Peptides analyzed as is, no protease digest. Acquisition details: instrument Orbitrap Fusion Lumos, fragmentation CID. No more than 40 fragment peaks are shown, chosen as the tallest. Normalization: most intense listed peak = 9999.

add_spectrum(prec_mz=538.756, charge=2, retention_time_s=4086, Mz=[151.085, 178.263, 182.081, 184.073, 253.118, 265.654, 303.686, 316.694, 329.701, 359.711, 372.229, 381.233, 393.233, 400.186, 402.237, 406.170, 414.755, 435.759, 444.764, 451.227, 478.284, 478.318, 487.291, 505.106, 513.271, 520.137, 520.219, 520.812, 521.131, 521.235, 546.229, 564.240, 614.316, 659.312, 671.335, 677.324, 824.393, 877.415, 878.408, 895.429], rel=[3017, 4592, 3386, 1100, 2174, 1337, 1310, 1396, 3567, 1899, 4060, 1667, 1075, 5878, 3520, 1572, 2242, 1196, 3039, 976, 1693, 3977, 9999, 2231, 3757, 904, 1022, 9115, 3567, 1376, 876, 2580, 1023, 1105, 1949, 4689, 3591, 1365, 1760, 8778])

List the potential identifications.
AGYNGTIFAY - near certain

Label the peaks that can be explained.
y1 at 182.081; y2 at 253.118; y3 at 400.186; b4 at 406.170; y4 at 513.271; b6-H2O at 546.229; b6 at 564.240; y5 at 614.316; b7-H2O at 659.312; y6 at 671.335; b7 at 677.324; b8 at 824.393; b9-H2O at 877.415; b9-NH3 at 878.408; b9 at 895.429

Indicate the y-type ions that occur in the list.
y1, y2, y3, y4, y5 and y6.